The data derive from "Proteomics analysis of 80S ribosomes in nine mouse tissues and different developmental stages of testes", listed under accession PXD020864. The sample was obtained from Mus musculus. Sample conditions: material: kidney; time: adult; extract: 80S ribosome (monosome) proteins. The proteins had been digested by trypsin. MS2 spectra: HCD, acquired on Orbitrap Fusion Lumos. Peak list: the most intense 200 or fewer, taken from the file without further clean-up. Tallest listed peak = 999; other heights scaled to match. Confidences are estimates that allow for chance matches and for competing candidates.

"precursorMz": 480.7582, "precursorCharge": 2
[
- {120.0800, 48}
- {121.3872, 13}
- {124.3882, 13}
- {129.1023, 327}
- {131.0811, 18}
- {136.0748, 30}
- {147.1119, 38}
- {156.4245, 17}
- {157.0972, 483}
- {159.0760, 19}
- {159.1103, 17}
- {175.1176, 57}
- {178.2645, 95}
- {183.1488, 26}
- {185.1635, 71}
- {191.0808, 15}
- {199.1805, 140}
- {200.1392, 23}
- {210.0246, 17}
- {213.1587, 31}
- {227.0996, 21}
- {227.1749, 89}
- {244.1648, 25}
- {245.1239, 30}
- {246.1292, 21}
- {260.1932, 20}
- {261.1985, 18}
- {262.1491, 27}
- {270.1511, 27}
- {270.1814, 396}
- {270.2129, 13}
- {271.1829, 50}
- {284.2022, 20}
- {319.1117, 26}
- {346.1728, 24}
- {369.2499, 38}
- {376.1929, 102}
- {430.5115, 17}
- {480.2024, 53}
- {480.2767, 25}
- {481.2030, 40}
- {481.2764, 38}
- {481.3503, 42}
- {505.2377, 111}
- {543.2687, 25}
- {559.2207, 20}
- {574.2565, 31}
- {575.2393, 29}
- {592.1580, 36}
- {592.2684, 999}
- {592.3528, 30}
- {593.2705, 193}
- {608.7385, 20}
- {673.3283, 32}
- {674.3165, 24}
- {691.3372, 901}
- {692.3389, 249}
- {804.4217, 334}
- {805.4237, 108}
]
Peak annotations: 175.1176 (y1+ +R), 262.1491 (y2+ +S), 376.1929 (y3+ +N), 505.2377 (y4+ +E), 592.2684 (y5+ +S), 691.3372 (y6+ +V), 346.1728 (y6++), 804.4217 (y7+ +L), 157.0972 (b1+ +[Carbamyl]-L), 270.1814 (b2+ +L), 369.2499 (b3+ +V), 245.1239 (y2-NH3+), 574.2565 (y5-H2O+), 575.2393 (y5-NH3+), 673.3283 (y6-H2O+), 674.3165 (y6-NH3+), 129.1023 (a1+), 185.1635 (int. LV-CO), 213.1587 (int. LV), 271.1829 (b2+ 13C), 593.2705 (y5+ 13C), 692.3389 (y6+ 13C), 805.4237 (y7+ 13C)
Possible sequences: {"[Carbamyl]-LLVSENSR": "85%"}
Mods: carbamylation on the N-terminus
Elemental formula: C39H69N13O15
Theoretical neutral mass: 959.5036 Da
Precursor mass error: -1.8 ppm
Explained intensity: 80%
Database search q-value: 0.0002
Protein's organism: Mus musculus
Neutral mass: 959.502 Da
Residues whose order the peaks leave open: none